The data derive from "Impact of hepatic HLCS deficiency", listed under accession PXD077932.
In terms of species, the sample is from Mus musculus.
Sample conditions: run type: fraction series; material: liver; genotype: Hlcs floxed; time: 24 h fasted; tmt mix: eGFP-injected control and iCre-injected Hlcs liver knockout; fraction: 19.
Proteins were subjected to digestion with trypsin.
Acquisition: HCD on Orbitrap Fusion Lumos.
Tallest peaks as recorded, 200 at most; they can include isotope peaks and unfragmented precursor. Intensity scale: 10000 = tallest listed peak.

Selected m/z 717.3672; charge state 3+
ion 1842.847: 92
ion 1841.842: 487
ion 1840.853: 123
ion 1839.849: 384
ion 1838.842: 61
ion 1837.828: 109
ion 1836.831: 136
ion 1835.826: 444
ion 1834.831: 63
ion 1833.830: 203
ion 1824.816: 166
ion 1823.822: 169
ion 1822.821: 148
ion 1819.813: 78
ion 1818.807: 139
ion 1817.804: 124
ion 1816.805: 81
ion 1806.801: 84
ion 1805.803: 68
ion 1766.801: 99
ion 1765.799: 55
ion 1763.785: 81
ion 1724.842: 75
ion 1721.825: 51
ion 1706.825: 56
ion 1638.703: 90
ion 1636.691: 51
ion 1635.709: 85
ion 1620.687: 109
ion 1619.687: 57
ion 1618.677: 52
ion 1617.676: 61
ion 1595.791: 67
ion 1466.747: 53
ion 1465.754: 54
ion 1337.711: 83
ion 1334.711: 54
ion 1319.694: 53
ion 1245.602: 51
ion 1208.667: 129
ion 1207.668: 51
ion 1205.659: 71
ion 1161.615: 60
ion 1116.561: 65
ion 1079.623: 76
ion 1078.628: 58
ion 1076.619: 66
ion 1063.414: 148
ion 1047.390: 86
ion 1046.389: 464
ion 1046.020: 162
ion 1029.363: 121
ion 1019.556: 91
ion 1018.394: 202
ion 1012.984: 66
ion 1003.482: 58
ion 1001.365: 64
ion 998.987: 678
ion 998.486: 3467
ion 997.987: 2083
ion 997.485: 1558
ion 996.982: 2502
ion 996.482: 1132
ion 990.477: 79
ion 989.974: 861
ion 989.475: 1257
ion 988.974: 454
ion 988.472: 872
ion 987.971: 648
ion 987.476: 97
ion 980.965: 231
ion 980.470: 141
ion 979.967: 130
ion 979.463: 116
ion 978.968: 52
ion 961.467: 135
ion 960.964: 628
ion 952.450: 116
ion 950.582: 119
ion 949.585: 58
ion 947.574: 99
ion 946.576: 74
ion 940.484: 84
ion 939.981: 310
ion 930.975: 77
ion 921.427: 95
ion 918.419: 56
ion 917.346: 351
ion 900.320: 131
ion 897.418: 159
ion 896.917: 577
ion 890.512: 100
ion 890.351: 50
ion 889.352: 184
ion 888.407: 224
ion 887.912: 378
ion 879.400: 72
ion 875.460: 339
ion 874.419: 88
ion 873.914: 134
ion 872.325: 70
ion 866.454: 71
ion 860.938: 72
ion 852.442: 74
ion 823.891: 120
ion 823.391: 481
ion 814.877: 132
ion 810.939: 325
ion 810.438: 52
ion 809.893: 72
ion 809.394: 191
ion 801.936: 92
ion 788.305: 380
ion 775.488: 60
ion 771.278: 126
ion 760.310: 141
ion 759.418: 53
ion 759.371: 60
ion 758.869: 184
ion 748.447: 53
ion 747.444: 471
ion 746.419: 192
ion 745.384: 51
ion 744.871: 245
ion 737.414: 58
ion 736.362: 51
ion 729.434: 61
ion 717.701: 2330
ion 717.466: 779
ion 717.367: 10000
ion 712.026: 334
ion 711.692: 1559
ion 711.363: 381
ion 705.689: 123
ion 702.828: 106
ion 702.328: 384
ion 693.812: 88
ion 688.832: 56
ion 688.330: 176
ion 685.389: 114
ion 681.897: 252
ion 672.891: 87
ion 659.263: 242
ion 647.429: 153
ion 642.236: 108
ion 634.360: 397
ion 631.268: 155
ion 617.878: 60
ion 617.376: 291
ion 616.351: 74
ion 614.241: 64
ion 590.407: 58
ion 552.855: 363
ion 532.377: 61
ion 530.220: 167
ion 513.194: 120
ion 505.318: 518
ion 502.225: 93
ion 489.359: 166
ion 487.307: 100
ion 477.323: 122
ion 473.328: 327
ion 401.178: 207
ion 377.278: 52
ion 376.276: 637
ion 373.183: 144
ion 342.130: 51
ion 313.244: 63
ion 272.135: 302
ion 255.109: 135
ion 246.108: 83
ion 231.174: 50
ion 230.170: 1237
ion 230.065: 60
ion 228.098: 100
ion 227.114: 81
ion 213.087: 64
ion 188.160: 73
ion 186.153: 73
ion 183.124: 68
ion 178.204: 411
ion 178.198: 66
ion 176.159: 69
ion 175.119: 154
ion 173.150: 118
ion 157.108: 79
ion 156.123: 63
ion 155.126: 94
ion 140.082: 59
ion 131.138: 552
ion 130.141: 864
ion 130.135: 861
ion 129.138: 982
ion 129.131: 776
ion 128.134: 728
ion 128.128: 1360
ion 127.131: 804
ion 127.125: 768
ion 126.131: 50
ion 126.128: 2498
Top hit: RDEEEEEEK(tmt)LEEK(tmt) (confidence 99%)
Theoretical neutral mass: 2149.0792 Da; Matched intensity: 56%; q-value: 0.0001; Measured neutral mass: 2149.080 Da; Order not fixed by the main ion series: R1-D2
Peak assignments: 126.128 [reporter]; 126.131 [reporter]; 127.125 [reporter]; 127.131 [reporter]; 128.128 [reporter]; 128.134 [reporter]; 129.131 [reporter]; 129.138 [reporter]; 130.135 [reporter]; 130.141 [reporter]; 131.138 [reporter]; 230.170 [tag ion]; 231.174 [tag ion iso1]; 255.109 [b_2-NH3]; 272.135 [b_2]; 373.183 [a_3]; 376.276 [y_1]; 377.278 [y_1 iso1]; 401.178 [b_3]; 487.307 [y_2-H2O]; 502.225 [a_4]; 505.318 [y_2]; 513.194 [b_4-NH3]; 530.220 [b_4]; 552.855 [y_5^2]; 616.351 [y_3-H2O]; 617.376 [y_6^2]; 617.878 [y_6^2 iso1]; 631.268 [a_5]; 634.360 [y_3]; 642.236 [b_5-NH3]; 659.263 [b_5]; 672.891 [y_7-H2O^2]; 681.897 [y_7^2]; 693.812 [b_9-NH3^2]; 702.328 [b_9^2]; 702.828 [b_9^2 iso1]; 711.363 [precursor-H2O^3]; 711.692 [precursor-NH3^3]; 712.026 [precursor-NH3^3 iso1]; 717.367 [precursor^3]; 717.701 [precursor^3 iso1]; 729.434 [y_4-H2O]; 737.414 [y_8-H2O^2]; 746.419 [y_8^2]; 747.444 [y_4]; 748.447 [y_4 iso1]; 758.869 [b_10^2]; 759.371 [b_10^2 iso1]; 760.310 [a_6]; 771.278 [b_6-NH3]; 788.305 [b_6]; 801.936 [y_9-H2O^2]; 810.939 [y_9^2]; 814.877 [b_11-NH3^2]; 823.391 [b_11^2]; 823.891 [b_11^2 iso1]; 866.454 [y_10-H2O^2]; 875.460 [y_10^2]; 879.400 [b_12-NH3^2]; 887.912 [b_12^2]; 888.407 [b_12^2 iso1]; 889.352 [a_7]; 890.351 [a_7 iso1]; 900.320 [b_7-NH3]; 917.346 [b_7]; 930.975 [y_11-H2O^2]; 939.981 [y_11^2]; 940.484 [y_11^2 iso1]; 1018.394 [a_8]; 1029.363 [b_8-NH3]; 1046.389 [b_8]; 1047.390 [b_8 iso1]